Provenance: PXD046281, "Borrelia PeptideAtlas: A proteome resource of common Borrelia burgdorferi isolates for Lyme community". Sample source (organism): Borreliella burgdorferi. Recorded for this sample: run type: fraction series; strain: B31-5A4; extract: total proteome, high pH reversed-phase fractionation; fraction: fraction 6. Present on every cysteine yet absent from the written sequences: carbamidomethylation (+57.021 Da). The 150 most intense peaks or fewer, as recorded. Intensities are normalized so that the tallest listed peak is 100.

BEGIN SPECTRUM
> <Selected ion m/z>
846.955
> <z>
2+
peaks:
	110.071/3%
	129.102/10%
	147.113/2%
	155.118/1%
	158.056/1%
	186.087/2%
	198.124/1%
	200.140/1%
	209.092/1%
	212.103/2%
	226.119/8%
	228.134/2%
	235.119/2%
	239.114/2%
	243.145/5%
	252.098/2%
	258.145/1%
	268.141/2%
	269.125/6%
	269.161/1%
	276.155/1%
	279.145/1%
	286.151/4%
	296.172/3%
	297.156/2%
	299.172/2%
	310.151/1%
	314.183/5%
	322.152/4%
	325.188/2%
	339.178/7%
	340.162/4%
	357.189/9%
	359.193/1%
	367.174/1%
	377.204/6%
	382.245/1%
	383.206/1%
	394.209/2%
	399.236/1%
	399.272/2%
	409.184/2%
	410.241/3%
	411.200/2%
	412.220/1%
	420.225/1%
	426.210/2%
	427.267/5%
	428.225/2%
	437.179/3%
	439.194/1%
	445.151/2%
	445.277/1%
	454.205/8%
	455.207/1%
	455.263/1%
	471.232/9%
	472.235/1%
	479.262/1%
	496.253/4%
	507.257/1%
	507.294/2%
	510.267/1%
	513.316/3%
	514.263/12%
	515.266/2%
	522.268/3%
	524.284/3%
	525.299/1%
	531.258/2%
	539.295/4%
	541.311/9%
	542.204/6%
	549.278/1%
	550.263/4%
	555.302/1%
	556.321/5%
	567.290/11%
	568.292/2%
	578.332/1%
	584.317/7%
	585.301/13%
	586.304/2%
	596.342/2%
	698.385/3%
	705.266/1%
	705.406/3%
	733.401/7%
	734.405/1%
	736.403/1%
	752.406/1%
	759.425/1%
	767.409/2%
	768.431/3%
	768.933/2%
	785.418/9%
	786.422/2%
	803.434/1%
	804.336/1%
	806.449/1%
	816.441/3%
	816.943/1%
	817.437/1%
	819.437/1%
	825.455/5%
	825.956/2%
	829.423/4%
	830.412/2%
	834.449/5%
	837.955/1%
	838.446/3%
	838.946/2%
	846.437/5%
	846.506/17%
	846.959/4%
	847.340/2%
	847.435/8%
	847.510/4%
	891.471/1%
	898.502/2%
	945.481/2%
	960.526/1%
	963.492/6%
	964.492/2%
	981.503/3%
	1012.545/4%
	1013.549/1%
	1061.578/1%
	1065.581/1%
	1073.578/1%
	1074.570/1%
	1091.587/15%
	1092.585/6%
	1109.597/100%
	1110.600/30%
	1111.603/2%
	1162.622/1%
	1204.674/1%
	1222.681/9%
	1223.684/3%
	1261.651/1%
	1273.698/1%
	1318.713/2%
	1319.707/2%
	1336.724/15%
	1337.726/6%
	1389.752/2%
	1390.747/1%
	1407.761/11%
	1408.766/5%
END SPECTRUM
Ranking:
* [Acetyl]-N[Deamidated]KANIPNISIAHTEK: 99%
PTMs: acetylation on the N-terminus and deamidation on N1
Calculated monoisotopic mass: 1691.8842 Da
Precursor neutral mass: 1691.895 Da
Annotated peaks: y10 at 1109.597, y10 iso1 at 1110.600, y12 at 1336.724, y5 at 585.301, y4 at 514.263, y13 at 1407.761, y1-H2O at 129.102, y11 at 1222.681, y7 at 785.418, y12 iso1 at 1337.726, y3 at 377.204, internal-KANI at 427.267, y13 iso1 at 1408.766, internal-KAN at 314.183, y4-H2O at 496.253, precursor 2+ at 846.959, y9 at 1012.545, y6 at 698.385, y14 2+ at 768.431, y11 iso1 at 1223.684, precursor-NH3 2+ at 838.446, imm. H at 110.071, y10 iso2 at 1111.603, y8 at 898.502, internal-ANI at 299.172, internal-PNISIA at 596.342, y12-NH3 at 1319.707, internal-NIP at 325.188, y12-H2O at 1318.713, y5 iso1 at 586.304, y13-H2O at 1389.752, y1 at 147.113, y7-H2O at 767.409, internal-HT at 239.114, internal-AN at 186.087, y14 2+ iso1 at 768.933, internal-NI at 228.134, internal-PN at 212.103, y7 iso1 at 786.422, precursor-NH3 2+ iso1 at 838.946, y4 iso1 at 515.266, y13-H2O iso1 at 1390.747, internal-KA at 200.140, internal-PNIS at 412.220, internal-AHTE at 439.194, b11-NH3 at 1162.622, y9 iso1 at 1013.549, y11-H2O at 1204.674, internal-AHT at 310.151, a2 at 258.145, internal-PNISI at 525.299, y2 at 276.155, y10 2+ at 555.302, y14-H2O 2+ at 759.425, y3-H2O at 359.193